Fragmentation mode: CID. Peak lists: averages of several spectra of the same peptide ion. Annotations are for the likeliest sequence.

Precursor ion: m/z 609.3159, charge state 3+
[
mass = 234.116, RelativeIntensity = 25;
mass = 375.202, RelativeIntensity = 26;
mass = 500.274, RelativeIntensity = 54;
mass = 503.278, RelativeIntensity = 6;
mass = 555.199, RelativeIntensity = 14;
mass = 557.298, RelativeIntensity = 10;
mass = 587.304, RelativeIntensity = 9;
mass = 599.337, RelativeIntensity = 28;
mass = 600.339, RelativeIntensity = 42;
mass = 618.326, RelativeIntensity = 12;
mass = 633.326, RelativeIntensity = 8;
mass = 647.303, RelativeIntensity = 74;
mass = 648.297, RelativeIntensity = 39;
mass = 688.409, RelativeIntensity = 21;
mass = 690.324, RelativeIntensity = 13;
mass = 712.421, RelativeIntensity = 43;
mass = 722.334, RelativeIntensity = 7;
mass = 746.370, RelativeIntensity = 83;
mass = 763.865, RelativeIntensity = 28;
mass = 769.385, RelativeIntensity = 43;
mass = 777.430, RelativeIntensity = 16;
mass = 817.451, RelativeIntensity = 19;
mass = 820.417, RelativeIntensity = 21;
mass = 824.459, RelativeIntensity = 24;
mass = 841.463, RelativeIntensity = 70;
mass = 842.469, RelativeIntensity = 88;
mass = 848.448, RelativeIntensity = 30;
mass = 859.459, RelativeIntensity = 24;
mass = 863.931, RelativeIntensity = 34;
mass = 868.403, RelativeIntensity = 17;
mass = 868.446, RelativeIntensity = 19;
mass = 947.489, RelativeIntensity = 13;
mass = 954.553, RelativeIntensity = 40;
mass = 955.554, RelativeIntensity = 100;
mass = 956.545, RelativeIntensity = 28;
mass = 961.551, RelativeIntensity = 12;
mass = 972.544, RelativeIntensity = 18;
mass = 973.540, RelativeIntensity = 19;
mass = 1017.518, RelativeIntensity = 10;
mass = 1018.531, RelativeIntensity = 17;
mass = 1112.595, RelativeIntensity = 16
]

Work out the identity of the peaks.
* 555.20 = FDYE internal
* 647.30 = y6
* 648.30 = y6 isotope
* 690.32 = y12++
* 746.37 = y7
* 763.87 = y13++
* 820.42 = y14++
* 841.46 = y8-H2O
* 859.46 = y8
* 863.93 = y15++
* 954.55 = y9-H2O
* 972.54 = y9
* 973.54 = y9 isotope

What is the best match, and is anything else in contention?
VSLFDYELIVGDDGKR (prob. 0.99)